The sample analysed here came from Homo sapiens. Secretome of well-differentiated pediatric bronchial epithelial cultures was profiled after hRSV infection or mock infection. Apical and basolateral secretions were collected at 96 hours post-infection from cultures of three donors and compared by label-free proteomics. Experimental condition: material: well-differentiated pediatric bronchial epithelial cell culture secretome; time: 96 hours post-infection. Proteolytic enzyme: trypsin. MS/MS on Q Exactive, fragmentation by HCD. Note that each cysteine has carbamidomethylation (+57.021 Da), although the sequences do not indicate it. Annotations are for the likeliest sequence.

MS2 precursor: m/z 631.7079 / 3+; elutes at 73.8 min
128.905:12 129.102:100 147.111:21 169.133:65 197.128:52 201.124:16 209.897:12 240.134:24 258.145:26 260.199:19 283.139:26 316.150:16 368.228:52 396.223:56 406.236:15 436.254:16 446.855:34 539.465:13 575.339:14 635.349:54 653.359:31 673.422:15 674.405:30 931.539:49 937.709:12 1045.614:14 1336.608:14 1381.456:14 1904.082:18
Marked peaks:
mz,ion
129.102,y1-H2O
147.111,y1
240.134,b2-H2O
258.145,b2
260.199,y2
283.139,PAGG internal
316.150,VN[Deamidated]T internal
396.223,PAGGI internal
575.339,y5
635.349,b7-H2O
653.359,b7
674.405,y6
931.539,y9
Possible identities: {"EKPAGGIPVLGSLVN[Deamidated]TVLK": "probable"}
Formula: C86H149N21O26 | Mass error: +1.9 ppm | Intensity explained: 56% | Protein match: BPI fold-containing family B member 1 (BPIFB1, Q8TDL5) | Species: Homo sapiens | Observed mass: 1892.102 Da